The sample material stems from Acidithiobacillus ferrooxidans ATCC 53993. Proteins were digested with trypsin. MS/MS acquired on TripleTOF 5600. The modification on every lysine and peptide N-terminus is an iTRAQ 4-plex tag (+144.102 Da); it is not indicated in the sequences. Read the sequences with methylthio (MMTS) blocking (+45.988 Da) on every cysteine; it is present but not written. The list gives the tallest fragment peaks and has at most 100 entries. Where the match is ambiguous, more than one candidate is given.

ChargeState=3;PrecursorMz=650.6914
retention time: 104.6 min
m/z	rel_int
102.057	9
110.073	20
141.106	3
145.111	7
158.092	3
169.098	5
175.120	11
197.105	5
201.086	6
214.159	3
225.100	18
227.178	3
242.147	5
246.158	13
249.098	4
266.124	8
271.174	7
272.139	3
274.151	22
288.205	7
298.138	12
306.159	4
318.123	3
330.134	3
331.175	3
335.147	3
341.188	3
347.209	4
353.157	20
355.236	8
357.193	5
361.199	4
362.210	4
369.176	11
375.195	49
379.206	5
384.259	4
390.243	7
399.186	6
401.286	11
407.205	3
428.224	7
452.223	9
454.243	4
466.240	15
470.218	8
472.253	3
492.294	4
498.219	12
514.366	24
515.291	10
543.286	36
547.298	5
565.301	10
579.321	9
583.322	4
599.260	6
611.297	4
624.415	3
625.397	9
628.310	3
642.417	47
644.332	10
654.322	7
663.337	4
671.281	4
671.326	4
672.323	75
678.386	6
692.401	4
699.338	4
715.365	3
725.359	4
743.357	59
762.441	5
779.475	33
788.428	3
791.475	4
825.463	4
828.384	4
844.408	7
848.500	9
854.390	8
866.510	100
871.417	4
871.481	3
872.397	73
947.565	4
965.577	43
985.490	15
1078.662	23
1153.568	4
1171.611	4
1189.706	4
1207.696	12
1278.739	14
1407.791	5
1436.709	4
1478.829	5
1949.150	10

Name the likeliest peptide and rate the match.
ETPAEAELVSHQLLLR (prob. 99%)

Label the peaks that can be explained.
175.12 y1, 288.21 y2, 401.29 y3, 514.37 y4, 642.42 y5, 779.48 y6, 390.24 y6++, 866.51 y7, 965.58 y8, 1078.66 y9, 1207.70 y10, 1278.74 y11, 1407.79 y12, 1478.83 y13, 788.43 y14++, 274.15 b1, 375.20 b2, 472.25 b3, 543.29 b4, 672.32 b5, 743.36 b6, 872.40 b7, 985.49 b8, 1171.61 b10, 1436.71 b12, 158.09 y1-NH3, 271.17 y2-NH3, 384.26 y3-NH3, 625.40 y5-NH3, 762.44 y6-NH3, 848.50 y7-H2O, 947.57 y8-H2O, 1189.71 y10-H2O, 357.19 b2-H2O, 454.24 b3-H2O, 654.32 b5-H2O, 725.36 b6-H2O, 854.39 b7-H2O, 1153.57 b10-H2O, 246.16 a1, 347.21 a2, 515.29 a4, 644.33 a5, 715.37 a6, 844.41 a7, 201.09 internal-AE, 242.15 internal-QL, 266.12 internal-HQ, 298.14 internal-PAE, 369.18 internal-PAEA, 379.21 internal-HQL, 399.19 internal-TPAE, 452.22 internal-VSHQ, 466.24 internal-SHQL, 611.30 internal-PAEAEL, 110.07 imm(H)

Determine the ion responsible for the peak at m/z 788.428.
For m/z 788.428, the assignment is y14++: the last 14 residues (PAEAELVSHQLLLR), charge 2+.

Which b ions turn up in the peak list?
b1, b2, b3, b4, b5, b6, b7, b8, b10 and b12.

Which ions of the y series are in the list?
y1, y2, y3, y4, y5, y6, y7, y8, y9, y10, y11, y12, y13 and y14.

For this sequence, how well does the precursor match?
From the calculated m/z, 650.6974, an error of -9.2 ppm follows.